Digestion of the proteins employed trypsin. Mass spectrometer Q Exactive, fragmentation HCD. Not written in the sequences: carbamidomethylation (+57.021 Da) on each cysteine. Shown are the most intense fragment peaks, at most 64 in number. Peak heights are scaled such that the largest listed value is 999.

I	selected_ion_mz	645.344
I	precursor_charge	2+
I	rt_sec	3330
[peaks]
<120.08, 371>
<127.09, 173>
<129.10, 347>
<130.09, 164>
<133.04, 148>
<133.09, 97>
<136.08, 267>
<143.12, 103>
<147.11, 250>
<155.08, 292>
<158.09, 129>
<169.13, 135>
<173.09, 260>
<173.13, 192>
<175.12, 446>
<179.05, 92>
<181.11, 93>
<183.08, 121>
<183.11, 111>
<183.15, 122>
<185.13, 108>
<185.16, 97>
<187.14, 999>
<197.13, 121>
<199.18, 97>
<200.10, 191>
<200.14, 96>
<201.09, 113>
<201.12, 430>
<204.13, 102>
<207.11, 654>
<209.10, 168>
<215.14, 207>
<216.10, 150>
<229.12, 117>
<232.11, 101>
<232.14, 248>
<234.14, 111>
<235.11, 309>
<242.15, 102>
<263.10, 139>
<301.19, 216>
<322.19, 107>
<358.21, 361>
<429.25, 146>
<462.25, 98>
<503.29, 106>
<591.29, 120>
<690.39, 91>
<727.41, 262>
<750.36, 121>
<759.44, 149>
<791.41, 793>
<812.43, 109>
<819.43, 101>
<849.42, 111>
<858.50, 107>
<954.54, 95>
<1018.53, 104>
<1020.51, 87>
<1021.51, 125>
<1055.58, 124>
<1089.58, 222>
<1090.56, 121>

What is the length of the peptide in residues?
It contains 14 residues.

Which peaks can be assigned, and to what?
120.08 immonium F, 129.10 y1-H2O, 130.09 y1-NH3, 147.11 y1, 204.13 y2, 207.11 a2, 216.10 internal TGG, 235.11 b2, 242.15 internal LAG, 301.19 y3, 358.21 y4, 429.25 y5, 727.41 y8, 954.54 y11, 1055.58 y12

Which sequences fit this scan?
* SFTGGLGQLAGPGK	0.99

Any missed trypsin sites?
Count: 0.

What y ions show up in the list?
y1, y2, y3, y4, y5, y8, y11 and y12.

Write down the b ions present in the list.
b2.